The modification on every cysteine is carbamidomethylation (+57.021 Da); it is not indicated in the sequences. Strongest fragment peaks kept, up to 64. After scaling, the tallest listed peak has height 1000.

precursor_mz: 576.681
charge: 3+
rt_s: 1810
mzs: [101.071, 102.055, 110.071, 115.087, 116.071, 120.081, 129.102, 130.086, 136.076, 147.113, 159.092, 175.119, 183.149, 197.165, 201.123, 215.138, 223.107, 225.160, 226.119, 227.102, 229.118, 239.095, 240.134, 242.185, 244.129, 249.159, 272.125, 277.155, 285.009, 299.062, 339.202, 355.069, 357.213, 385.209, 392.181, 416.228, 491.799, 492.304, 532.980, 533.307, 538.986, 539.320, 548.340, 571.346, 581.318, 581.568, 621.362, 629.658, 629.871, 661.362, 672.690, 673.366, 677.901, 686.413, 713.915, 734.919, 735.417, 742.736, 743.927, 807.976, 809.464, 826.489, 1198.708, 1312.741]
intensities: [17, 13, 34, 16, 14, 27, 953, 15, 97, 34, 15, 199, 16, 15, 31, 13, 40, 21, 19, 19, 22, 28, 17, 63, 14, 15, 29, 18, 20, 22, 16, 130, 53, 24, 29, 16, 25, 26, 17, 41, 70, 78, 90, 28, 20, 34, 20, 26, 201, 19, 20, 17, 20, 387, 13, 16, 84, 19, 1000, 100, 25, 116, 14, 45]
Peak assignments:
imm Q 101.071
imm Y 136.076
y1 175.119
int. DL-CO 201.123
b2-NH3 225.160
int. DL 229.118
b2 242.185
int. KD 244.129
int. LY-CO 249.159
int. LY 277.155
b3-H2O 339.202
b3 357.213
int. DLY 392.181
y8++ 491.799
y8++ M+1 492.304
y13+++ 538.986
y13+++ M+1 539.320
y9++ 548.340
y10-NH3++ 621.362
y10++ 629.871
y11-NH3++ 677.901
y11++ 686.413
y12-H2O++ 734.919
y12-NH3++ 735.417
y12++ 743.927
y13++ 807.976
y7-NH3 809.464
y7 826.489
Rank 1: LKDLYIRPNIAQKR (high)
Calculated monoisotopic mass: 1727.0206 Da
Share of listed intensity explained: 61%
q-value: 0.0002
Source protein: FACT complex subunit SPT16 (SUPT16H, Q9Y5B9)
Protein's organism: Homo sapiens
Observed mass: 1727.021 Da

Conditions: This sample is of Homo sapiens origin. The study examines PRMT5, a symmetric arginine dimethyltransferase, and its interacting nuclear and mitochondrial proteins in human cells, and evaluates arginine methylation of these partners. Experimental condition: treatment: untreated. The digesting enzyme was trypsin. The instrument was Orbitrap Exploris 240, and the fragmentation method was HCD.